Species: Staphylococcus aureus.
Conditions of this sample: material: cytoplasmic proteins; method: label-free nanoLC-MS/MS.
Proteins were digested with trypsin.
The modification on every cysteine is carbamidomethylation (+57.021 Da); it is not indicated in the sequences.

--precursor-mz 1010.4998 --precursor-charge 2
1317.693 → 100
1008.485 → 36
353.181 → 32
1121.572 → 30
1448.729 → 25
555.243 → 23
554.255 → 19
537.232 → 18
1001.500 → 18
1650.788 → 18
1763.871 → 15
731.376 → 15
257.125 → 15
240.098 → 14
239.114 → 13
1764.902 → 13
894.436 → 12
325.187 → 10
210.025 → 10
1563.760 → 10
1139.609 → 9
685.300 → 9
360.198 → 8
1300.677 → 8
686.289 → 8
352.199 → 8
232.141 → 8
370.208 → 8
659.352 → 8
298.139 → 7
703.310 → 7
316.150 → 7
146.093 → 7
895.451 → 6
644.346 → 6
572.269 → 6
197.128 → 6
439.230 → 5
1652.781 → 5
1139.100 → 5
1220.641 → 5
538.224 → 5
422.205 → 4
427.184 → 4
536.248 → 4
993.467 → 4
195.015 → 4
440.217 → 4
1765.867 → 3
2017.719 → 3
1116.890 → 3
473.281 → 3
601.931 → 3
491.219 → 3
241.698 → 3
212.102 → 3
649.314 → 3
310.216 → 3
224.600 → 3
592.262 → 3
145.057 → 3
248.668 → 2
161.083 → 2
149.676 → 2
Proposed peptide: QQLSDMPVINYSGNIQGR
Probability: 0.99
Modified residues: none | Elemental formula: C85H138N26O29S | Calculated mass: 2018.9844 Da | Intensity explained: 77% | Neutral mass: 2018.985 Da
Fragment ions: 197.13 = internal PV, 232.14 = y2, 239.11 = b2-H2O, 240.10 = b2-NH3, 257.13 = b2, 298.14 = internal LSD-H2O, 316.15 = internal LSD, 352.20 = b3-H2O, 353.18 = b3-NH3, 360.20 = y3, 370.21 = b3, 439.23 = b4-H2O, 440.22 = b4-NH3, 473.28 = y4, 554.26 = b5-H2O, 555.24 = b5-NH3, 572.27 = b5, 644.35 = y6, 659.35 = y12++, 685.30 = b6-H2O, 686.29 = b6-NH3, 703.31 = b6, 731.38 = y7, 894.44 = y8, 1001.50 = precursor-H2O++, 1008.49 = y9, 1121.57 = y10, 1220.64 = y11, 1300.68 = y12-NH3, 1317.69 = y12, 1448.73 = y13, 1563.76 = y14, 1650.79 = y15, 1763.87 = y16